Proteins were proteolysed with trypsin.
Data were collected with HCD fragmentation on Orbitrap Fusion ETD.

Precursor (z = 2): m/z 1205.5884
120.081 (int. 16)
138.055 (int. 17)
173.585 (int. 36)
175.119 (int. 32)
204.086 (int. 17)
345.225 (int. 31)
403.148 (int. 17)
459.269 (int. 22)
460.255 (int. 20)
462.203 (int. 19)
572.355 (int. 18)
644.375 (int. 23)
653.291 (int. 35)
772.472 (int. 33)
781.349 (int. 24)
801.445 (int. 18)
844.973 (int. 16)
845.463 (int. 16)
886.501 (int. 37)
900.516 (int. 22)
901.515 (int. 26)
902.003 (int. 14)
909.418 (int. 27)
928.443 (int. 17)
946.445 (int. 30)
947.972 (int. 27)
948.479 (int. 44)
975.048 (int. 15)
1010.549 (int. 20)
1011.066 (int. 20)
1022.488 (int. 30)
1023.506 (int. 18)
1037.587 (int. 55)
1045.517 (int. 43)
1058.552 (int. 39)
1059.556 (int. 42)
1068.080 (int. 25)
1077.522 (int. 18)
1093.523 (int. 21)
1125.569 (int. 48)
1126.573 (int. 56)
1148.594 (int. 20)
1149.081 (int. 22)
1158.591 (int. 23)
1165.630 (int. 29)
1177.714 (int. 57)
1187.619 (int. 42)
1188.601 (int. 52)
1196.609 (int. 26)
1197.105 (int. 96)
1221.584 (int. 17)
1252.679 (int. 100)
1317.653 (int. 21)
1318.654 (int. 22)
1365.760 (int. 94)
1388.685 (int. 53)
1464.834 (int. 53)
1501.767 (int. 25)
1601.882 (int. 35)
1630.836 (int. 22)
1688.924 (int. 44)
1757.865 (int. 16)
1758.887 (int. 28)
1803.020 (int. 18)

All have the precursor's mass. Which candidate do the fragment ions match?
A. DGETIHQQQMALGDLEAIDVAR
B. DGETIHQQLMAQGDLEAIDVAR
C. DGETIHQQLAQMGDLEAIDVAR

Choose C, DGETIHQQLAQMGDLEAIDVAR.

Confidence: almost certain
Annotation: 175.119 = y1; 345.225 = y3; 403.148 = b4; 460.255 = y4; 644.375 = y6; 653.291 = b6; 781.349 = b7; 886.501 = y8; 909.418 = b8; 947.972 = y17(2+); 948.479 = y17(2+)+i; 1022.488 = b9; 1058.552 = y10; 1059.556 = y10+i; 1093.523 = b10; 1221.584 = b11; 1317.653 = y12; 1318.654 = y12+i; 1388.685 = y13; 1501.767 = y14; 1757.865 = y16
Probably mixed in: FENAFLSHVISQHQSLLGNIR (2+), giving 459.269 = y4; 462.203 = b4; 572.355 = y5; 772.472 = y7; 946.445 = b8; 1037.587 = y9; 1045.517 = b9; 1158.591 = b10; 1252.679 = y11; 1365.760 = y12; 1464.834 = y13; 1601.882 = y14; 1688.924 = y15